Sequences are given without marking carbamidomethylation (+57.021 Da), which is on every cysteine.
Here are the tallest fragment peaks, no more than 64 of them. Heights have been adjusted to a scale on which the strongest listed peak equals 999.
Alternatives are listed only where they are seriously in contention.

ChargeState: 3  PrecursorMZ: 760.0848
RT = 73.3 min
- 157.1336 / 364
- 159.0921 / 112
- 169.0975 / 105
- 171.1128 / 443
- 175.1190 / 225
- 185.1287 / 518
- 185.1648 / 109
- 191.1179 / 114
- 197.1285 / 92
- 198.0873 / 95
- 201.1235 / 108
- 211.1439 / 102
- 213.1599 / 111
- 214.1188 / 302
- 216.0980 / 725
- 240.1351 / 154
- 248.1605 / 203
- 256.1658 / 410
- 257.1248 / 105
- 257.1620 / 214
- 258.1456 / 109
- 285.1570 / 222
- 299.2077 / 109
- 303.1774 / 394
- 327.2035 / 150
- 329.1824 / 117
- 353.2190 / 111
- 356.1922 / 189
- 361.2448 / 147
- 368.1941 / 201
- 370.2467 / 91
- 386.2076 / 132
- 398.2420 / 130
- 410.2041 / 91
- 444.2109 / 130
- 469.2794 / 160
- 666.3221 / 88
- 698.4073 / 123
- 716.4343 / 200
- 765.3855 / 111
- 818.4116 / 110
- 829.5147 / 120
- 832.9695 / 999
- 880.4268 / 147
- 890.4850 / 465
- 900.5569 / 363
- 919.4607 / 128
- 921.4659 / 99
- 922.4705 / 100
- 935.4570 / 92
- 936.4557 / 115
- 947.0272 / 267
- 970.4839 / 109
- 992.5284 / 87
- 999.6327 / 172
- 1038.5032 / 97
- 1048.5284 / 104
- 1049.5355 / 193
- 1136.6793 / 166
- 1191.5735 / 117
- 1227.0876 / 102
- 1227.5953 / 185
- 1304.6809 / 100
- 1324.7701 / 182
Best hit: GLSQLDPTAASTHVALGGGLALTK, firm
Precursor error: -0.1 ppm | Bonds covered: 14 of 23 | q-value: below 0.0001 | Source protein: Acyl-CoA oxidase/dehydrogenase middle domain-containing protein (MXAN_2379, Q1D9S4) | Location: 235-258 | Taxon: Myxococcus xanthus | Measured neutral mass: 2277.233 Da
Interpreted peaks:
ion	m/z
b2	171.1128
b3-H2O	240.1351
y2	248.1605
b3	258.1456
int. LGGG	285.1570
int. LSQ	329.1824
y3	361.2448
b4-H2O	368.1941
b4	386.2076
int. SQLD	444.2109
y15 2+	698.4073
y8	716.4343
y9	829.5147
y18 2+	832.9695
y19 2+	890.4850
y10	900.5569
y20 2+	947.0272
y11	999.6327
y12	1136.6793
y14	1324.7701

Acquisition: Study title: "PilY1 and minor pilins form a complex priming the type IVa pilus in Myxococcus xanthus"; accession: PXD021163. Material from Myxococcus xanthus DK 1622 was analysed. Recorded for this sample: strain: DK1622 derivative. Cleaved with trypsin. Instrument used: Q Exactive.